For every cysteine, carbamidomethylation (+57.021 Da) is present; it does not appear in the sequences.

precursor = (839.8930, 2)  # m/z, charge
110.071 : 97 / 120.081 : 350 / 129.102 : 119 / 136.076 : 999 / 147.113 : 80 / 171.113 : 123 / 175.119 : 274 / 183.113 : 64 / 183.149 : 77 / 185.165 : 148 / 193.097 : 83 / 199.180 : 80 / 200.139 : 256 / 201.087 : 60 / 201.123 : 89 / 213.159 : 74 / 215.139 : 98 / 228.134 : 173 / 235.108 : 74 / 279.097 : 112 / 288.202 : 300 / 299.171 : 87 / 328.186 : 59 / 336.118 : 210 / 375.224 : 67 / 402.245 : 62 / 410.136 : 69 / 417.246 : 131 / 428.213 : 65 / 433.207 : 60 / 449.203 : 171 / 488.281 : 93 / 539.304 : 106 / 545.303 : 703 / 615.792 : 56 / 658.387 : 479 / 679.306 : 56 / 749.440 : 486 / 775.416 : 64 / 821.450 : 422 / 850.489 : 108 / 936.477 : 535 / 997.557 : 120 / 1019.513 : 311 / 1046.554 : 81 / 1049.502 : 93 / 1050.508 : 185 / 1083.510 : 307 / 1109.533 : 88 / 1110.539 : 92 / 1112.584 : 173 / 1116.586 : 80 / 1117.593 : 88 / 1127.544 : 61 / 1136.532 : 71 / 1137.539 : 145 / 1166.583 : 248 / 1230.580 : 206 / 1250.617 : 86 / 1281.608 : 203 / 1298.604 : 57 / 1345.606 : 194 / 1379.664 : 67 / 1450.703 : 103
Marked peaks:
175.119  y1 +R
288.202  y2 +L
417.246  y3 +E
488.281  y4 +A
545.303  y5 +G
658.387  y6 +L
821.450  y7 +Y
936.477  y8 +D
1083.510  y9 +M(+15.99)
1230.580  y10 +F
615.792  y10(2+)
1345.606  y11 +D
171.113  b2 +IG
449.203  b4 +YD
1019.513  y9-CH4SO
1166.583  y10-CH4SO
1281.608  y11-CH4SO
679.306  b6-CH4SO
201.087  internal AE
279.097  internal YD
336.118  internal GYD
410.136  internal DFM(+15.99)
120.081  imm. F
136.076  imm. Y
Top candidate: IGYDFM(+15.99)DYLGAELR
Reliability: tentative
Not ruled out: LGYDFM(+15.99)DYLGAELR [tentative]
These differ only by I and L, which have the same mass.

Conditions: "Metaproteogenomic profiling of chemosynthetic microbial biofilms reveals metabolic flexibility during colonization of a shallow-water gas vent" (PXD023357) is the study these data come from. Experimental condition: organism: microbial mat metagenome (Epsilon- and Gammaproteobacteria); material: filamentous microbial biofilm; setting: shallow-water marine gas vent, about 3 m depth; extract: total protein, Laemmli buffer and urea, in-gel trypsin digest; method: label-free nanoLC-MS/MS, C18, Q Exactive HF, data-dependent acquisition. Proteins were proteolysed with trypsin.